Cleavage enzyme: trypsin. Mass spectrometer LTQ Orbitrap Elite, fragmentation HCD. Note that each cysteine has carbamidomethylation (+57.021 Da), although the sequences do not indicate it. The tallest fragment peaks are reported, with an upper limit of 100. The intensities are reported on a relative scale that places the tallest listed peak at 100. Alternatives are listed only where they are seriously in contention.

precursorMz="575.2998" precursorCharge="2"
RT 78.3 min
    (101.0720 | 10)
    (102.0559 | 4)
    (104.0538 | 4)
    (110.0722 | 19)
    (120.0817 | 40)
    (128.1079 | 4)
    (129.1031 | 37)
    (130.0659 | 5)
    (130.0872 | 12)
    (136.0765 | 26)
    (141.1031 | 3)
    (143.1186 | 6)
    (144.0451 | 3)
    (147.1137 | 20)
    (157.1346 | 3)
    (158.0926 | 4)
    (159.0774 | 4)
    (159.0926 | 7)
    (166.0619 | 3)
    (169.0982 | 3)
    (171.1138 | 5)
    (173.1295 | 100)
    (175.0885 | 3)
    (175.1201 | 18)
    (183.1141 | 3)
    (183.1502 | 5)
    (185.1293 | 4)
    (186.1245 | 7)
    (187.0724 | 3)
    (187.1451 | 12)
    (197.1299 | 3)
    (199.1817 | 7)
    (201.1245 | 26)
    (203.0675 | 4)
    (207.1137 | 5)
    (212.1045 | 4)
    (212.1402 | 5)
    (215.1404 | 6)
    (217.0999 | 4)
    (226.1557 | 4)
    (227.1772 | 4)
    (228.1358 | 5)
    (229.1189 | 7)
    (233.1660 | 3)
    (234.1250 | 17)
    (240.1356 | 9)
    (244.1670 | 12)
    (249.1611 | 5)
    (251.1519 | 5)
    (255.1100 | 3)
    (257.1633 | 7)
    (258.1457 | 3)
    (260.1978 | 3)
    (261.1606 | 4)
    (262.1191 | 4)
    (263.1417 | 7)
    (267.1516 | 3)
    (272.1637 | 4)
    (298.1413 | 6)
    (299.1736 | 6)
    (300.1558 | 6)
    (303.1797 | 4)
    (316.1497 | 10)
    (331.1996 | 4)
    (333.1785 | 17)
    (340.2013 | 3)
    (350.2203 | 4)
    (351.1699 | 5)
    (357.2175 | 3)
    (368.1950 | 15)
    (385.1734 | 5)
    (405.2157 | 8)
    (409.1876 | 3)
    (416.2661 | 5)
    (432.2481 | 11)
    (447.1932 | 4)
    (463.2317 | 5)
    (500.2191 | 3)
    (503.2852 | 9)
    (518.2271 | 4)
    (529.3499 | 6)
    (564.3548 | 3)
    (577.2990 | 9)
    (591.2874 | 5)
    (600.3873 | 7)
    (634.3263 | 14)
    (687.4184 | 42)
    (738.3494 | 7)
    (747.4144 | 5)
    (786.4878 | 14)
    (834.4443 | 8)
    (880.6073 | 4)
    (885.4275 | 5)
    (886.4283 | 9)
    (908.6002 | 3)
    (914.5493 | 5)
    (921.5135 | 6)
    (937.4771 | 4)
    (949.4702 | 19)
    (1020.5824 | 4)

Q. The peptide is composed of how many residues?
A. The peptide has 11 residues.

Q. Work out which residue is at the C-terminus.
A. Residue: lysine (K).

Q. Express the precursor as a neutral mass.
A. It comes to 1148.585 Da, via (m/z − 1.00728) × 2.

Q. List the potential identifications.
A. SLDSIMAVGEK (99%)

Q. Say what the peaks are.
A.
- 102.0559: imm. E
- 104.0538: imm. M
- 129.1031: y1-H2O
- 130.0872: y1-NH3
- 147.1137: y1
- 173.1295: a2
- 183.1141: b2-H2O
- 201.1245: b2
- 228.1358: int AVG
- 258.1457: y2-H2O
- 298.1413: b3-H2O
- 316.1497: b3
- 333.1785: y3
- 385.1734: b4-H2O
- 432.2481: y4
- 447.1932: int DSIM
- 503.2852: y5
- 634.3263: y6
- 747.4144: y7
- 834.4443: y8
- 949.4702: y9
Probably co-isolated: KVEIDYLLR, charge 2, m/z 574.84; its peaks: y1 175.1201, b3 357.2175, y4 564.3548, y7 921.5135, y8 1020.5824